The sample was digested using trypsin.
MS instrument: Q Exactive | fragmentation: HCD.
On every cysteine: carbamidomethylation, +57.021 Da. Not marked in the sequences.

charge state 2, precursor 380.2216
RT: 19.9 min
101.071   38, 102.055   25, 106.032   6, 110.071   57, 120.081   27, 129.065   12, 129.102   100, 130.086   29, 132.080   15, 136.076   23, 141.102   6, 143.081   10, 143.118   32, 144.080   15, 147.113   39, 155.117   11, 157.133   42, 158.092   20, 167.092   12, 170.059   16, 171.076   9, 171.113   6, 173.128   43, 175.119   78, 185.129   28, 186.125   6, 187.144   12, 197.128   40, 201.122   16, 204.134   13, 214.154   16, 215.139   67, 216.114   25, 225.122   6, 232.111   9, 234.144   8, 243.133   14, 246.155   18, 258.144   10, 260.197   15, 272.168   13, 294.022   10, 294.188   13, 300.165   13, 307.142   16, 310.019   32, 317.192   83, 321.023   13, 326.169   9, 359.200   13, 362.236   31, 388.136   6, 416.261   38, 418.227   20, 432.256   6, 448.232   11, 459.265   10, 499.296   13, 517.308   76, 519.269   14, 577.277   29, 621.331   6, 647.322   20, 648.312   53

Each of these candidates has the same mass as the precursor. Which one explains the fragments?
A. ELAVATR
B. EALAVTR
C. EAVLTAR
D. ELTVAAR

It is D, ELTVAAR. Matched b and y ions by option: 3 for A, 1 for B, 2 for C and 6 for D.

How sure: confident
Fragment annotation:
m/z 317.192: y3
m/z 175.119: y1
m/z 517.308: y5
m/z 215.139: a2
m/z 416.261: y4
m/z 102.055: a1
m/z 158.092: y1-NH3
m/z 246.155: y2
m/z 243.133: b2
m/z 499.296: y5-H2O
m/z 300.165: y3-NH3
m/z 326.169: b3-H2O
m/z 225.122: b2-H2O